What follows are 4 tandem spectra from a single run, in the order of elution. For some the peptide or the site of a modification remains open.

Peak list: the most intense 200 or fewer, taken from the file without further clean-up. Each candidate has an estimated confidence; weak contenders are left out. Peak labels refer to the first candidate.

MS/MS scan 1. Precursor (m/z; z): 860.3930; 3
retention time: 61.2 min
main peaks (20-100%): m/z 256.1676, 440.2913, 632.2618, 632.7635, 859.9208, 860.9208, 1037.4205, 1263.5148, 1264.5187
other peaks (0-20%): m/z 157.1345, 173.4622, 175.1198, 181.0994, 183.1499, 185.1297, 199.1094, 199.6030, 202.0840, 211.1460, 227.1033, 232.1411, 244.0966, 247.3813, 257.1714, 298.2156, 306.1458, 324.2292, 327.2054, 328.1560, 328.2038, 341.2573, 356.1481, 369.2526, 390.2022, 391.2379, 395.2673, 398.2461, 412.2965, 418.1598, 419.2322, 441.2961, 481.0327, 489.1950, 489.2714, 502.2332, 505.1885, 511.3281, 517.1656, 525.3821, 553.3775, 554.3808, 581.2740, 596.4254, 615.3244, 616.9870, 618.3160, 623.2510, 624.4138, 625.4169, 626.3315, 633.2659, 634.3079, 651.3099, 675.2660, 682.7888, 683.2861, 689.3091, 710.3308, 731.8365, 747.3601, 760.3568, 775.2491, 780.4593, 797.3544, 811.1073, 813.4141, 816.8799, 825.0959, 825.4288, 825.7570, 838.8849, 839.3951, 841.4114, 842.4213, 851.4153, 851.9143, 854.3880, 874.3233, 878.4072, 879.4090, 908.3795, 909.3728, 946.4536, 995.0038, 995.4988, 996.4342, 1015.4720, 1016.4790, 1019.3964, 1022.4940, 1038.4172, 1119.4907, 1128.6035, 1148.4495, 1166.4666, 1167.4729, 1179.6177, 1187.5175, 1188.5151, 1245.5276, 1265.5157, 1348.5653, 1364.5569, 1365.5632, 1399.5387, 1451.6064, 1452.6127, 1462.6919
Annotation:
  390.2022 y3 +NEK
  489.2714 y4 +V
  618.3160 y5 +E
  747.3601 y6 +E
  908.3795 y7 +C[Carboxymethyl]
  1037.4205 y8 +E
  1166.4666 y9 +E
  1263.5148 y10 +P
  632.2618 y10^2
  1364.5569 y11 +T
  682.7888 y11^2
  1451.6064 y12 +S
  185.1297 b2 +LA
  256.1676 b3 +A
  369.2526 b4 +L
  440.2913 b5 +A
  553.3775 b6 +L
  624.4138 b7 +A
  1128.6035 b12
  1019.3964 y8-H2O
  1148.4495 y9-H2O
  623.2510 y10-H2O^2
  780.4593 b9-H2O
  157.1345 a2
  341.2573 a4
  412.2965 a5
  525.3821 a6
  854.3880 parent-H2O^3
  181.0994 internal TP-H2O
  199.1094 internal TP
  202.0840 internal NS
  227.1033 internal PE
  244.0966 internal EN
  298.2156 internal LAL
  327.2054 internal AALA
  328.1560 internal TPE
  356.1481 internal PEE
  418.1598 internal SSEN
  517.1656 internal PEEC[Carboxymethyl]
  775.2491 internal PEEC[Carboxymethyl]EE
  257.1714 b3 iso1
  441.2961 b5 iso1
  554.3808 b6 iso1
  625.4169 b7 iso1
  632.7635 y10^2 iso1
  633.2659 y10^2 iso2
  683.2861 y11^2 iso1
  1038.4172 y8 iso1
  1167.4729 y9 iso1
  1264.5187 y10 iso1
  1265.5157 y10 iso2
  1365.5632 y11 iso1
  1452.6127 y12 iso1
Best match: LAALALASSENSSTPEEC[Carboxymethyl]EEVNEK
ID confidence: confident
Cleavages seen: 16 of 23 | Protein: Nucleolar protein 56 (Nop56, Q9D6Z1) | Observed mass: 2578.157 Da

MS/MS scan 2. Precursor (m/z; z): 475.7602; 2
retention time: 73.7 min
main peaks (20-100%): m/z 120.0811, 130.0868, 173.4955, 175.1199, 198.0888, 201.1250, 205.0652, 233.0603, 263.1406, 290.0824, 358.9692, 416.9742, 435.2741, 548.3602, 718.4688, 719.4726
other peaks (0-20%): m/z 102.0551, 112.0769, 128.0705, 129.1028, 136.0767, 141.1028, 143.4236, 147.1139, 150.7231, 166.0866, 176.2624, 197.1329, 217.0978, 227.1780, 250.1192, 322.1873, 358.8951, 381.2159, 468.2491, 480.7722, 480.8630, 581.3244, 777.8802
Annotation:
  175.1199 y1 +R
  322.1873 y2 +F
  435.2741 y3 +I
  548.3602 y4 +I
  718.4688 y6 +GL
  233.0603 b2 +AC[Carboxymethyl]
  290.0824 b3 +G
  205.0652 a2
  227.1780 internal LI
  120.0811 imm. F
  719.4726 y6 iso1
Best match: AC[Carboxymethyl]GLIIFR
ID confidence: confident
Cleavages seen: 6 of 7 | Protein: Bis(5'-nucleosyl)-tetraphosphatase [asymmetrical] (Nudt2, P56380) | Observed mass: 949.506 Da

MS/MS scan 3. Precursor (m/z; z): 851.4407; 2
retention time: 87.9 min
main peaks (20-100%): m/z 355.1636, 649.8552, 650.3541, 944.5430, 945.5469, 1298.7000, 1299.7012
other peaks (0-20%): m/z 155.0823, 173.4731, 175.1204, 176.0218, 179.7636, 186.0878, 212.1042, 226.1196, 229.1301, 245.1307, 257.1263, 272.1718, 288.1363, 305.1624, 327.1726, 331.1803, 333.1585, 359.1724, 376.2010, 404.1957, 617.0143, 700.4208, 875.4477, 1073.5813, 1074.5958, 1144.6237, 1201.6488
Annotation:
  175.1204 y1 +R
  272.1718 y2 +P
  700.4208 y6
  944.5430 y8 +PF
  1073.5813 y9 +E
  1144.6237 y10 +A
  1201.6488 y11 +G
  1298.7000 y12 +P
  649.8552 y12^2
  186.0878 b3 +GGA
  333.1585 b4 +F
  404.1957 b5 +A
  305.1624 a4
  376.2010 a5
  155.0823 internal PG
  226.1196 internal APG
  245.1307 internal PF
  355.1636 internal PGAE
  650.3541 y12^2 iso1
  945.5469 y8 iso1
  1299.7012 y12 iso1
Best match: GGAFAPGAEPFPALFPR
ID confidence: confident
Cleavages seen: 10 of 16 | Protein: B-cell lymphoma/leukemia 11B (Bcl11b, Q99PV8) | Observed mass: 1700.867 Da

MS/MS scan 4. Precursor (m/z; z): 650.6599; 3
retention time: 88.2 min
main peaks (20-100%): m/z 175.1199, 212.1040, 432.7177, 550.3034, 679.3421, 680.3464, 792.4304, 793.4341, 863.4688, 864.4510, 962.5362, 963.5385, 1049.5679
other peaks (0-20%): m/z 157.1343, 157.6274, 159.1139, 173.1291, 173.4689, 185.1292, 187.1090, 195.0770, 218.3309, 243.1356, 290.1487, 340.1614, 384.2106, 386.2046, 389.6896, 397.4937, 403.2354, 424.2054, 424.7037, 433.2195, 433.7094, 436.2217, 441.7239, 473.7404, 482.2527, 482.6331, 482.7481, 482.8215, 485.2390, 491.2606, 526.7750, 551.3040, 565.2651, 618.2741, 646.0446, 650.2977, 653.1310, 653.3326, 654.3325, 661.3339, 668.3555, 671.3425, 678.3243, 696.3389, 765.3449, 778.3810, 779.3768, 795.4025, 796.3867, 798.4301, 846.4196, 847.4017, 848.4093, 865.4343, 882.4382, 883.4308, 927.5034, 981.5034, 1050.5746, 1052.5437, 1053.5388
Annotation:
  159.1139 y3^2 +GLK
  882.4382 y8
  441.7239 y8^2
  661.3339 y13^2
  432.7177 y8-H2O^2
  433.2195 y8-H2O^2 iso1
Best match: VWASGQPSAAITTSEM[Oxidation]GLK
ID confidence: tentative
Observed mass: 1948.958 Da

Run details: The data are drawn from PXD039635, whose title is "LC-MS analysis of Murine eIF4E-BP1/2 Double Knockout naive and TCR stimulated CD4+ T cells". The sample was prepared from Mus musculus. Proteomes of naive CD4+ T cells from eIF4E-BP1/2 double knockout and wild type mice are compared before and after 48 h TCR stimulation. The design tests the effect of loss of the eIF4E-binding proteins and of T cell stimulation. Recorded for this sample: material: CD4+ T cells. Protein cleavage by trypsin. Tandem mass spectra were obtained on Orbitrap Fusion.